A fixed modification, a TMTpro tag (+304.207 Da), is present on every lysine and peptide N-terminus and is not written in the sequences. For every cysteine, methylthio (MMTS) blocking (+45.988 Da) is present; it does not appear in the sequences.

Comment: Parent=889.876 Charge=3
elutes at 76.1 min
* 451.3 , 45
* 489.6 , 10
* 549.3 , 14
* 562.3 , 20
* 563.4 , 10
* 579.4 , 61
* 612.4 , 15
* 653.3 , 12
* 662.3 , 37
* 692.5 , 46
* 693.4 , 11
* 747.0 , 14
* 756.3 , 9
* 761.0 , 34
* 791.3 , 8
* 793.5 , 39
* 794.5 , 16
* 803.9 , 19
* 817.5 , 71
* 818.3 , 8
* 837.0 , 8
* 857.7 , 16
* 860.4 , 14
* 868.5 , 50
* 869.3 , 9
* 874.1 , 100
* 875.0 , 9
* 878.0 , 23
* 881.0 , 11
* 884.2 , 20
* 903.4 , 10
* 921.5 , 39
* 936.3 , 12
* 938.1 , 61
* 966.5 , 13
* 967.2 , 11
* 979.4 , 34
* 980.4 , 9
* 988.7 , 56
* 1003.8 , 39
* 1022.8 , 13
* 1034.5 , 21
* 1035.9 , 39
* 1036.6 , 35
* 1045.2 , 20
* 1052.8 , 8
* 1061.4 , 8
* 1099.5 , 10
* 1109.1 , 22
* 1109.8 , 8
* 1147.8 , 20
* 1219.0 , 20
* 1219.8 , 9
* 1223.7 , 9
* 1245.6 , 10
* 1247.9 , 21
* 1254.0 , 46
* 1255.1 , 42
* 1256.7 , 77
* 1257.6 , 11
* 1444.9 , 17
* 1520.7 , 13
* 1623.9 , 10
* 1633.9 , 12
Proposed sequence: ELDEKPSILIQTLQK 0.99
Explained intensity: 57%
Bonds covered: 11 of 14
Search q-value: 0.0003
Protein: ATP-sensitive inward rectifier potassium channel 8 (KCNJ8, Q15842)
Protein positions: 357-371
Species: Homo sapiens
Measured neutral mass: 2666.606 Da
Order taken from the database: E1-L2, P6-I8
Assigned peaks:
* 451.3 , 45 <y1>
* 489.6 , 10 <?>
* 549.3 , 14 <?>
* 562.3 , 20 <y2-NH3>
* 563.4 , 10 <y2-NH3 13C>
* 579.4 , 61 <y2>
* 612.4 , 15 <b5++>
* 653.3 , 12 <?>
* 662.3 , 37 <b3>
* 692.5 , 46 <y3>
* 693.4 , 11 <y3 13C>
* 747.0 , 14 <?>
* 756.3 , 9 <?>
* 761.0 , 34 <b8++>
* 791.3 , 8 <b4>
* 793.5 , 39 <y4>
* 794.5 , 16 <y4 13C>
* 803.9 , 19 <?>
* 817.5 , 71 <b9++>
* 818.3 , 8 <?>
* 837.0 , 8 <?>
* 857.7 , 16 <?>
* 860.4 , 14 <?>
* 868.5 , 50 <?>
* 869.3 , 9 <?>
* 874.1 , 100 <b10++>
* 875.0 , 9 <?>
* 878.0 , 23 <?>
* 881.0 , 11 <?>
* 884.2 , 20 <parent-H2O+++>
* 903.4 , 10 <y5-H2O>
* 921.5 , 39 <y5>
* 936.3 , 12 <?>
* 938.1 , 61 <b11++>
* 966.5 , 13 <?>
* 967.2 , 11 <?>
* 979.4 , 34 <?>
* 980.4 , 9 <?>
* 988.7 , 56 <b12++>
* 1003.8 , 39 <y12++>
* 1022.8 , 13 <?>
* 1034.5 , 21 <y6>
* 1035.9 , 39 <?>
* 1036.6 , 35 <?>
* 1045.2 , 20 <b13++>
* 1052.8 , 8 <?>
* 1061.4 , 8 <y13++>
* 1099.5 , 10 <?>
* 1109.1 , 22 <b14++>
* 1109.8 , 8 <?>
* 1147.8 , 20 <y7>
* 1219.0 , 20 <?>
* 1219.8 , 9 <?>
* 1223.7 , 9 <b5>
* 1245.6 , 10 <?>
* 1247.9 , 21 <?>
* 1254.0 , 46 <?>
* 1255.1 , 42 <?>
* 1256.7 , 77 <?>
* 1257.6 , 11 <?>
* 1444.9 , 17 <y10>
* 1520.7 , 13 <b8>
* 1623.9 , 10 <?>
* 1633.9 , 12 <b9>

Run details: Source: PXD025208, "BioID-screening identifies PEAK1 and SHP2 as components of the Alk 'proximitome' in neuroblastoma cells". Source organism: Homo sapiens. Recorded for this sample: strain: neuroblastoma cell line expressing inducible ALK-BirA*; material: cells; extract: streptavidin pull-down of biotinylated proteins. Proteins were proteolysed with trypsin. Instrument: Orbitrap Fusion Lumos, CID. Fragment tolerance: 0.5 m/z.